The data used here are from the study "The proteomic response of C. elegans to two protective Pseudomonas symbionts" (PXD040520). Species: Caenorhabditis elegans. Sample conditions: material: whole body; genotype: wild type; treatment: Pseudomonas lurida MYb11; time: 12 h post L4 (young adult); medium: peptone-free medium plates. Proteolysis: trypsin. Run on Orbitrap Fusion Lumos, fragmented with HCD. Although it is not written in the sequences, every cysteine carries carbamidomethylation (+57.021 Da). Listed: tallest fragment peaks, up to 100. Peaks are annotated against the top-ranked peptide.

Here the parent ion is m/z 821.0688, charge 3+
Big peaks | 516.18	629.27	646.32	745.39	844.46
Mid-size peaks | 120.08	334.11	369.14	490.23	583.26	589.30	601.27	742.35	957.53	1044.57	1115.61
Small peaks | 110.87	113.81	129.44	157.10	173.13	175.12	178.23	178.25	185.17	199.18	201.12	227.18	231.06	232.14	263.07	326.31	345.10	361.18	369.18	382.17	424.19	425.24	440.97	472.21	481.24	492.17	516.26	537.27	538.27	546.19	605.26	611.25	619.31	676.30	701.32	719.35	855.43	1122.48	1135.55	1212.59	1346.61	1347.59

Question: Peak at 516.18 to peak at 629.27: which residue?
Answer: The difference is 113.09, which corresponds to leucine or isoleucine (L/I), residue mass 113.08.

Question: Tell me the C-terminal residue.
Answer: It is arginine (R).

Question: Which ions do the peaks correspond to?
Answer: [(175.12, "y1 +R"), (232.14, "y2 +G"), (361.18, "y3 +E"), (490.23, "y4 +E"), (589.30, "y5 +V"), (646.32, "y6 +G"), (745.39, "y7 +V"), (844.46, "y8 +V"), (957.53, "y9 +I"), (1044.57, "y10 +S"), (1115.61, "y11 +A"), (369.14, "b4"), (516.18, "b5 +M(ox)"), (629.27, "b6 +I"), (742.35, "b7 +L"), (855.43, "b8 +L"), (1346.61, "b12"), (472.21, "y4-H2O"), (611.25, "b6-H2O"), (601.27, "a6"), (157.10, "internal VG"), (173.13, "internal SI-CO"), (199.18, "internal IL-CO"), (201.12, "internal SI"), (227.18, "internal IL"), (231.06, "internal DD"), (263.07, "internal DM(ox)"), (334.11, "internal ADM(ox)"), (345.10, "internal DDN"), (492.17, "internal DDNF"), (120.08, "immonium F")]

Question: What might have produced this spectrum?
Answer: (pyro)-QAADM(ox)ILLDDNFASIVVGVEEGR
Confidence: confident, 99%

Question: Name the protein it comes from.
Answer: Sodium/potassium-transporting ATPase subunit alpha (eat-6, P90735), residues 717 to 739.

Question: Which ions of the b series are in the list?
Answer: b4, b5, b6, b7, b8 and b12.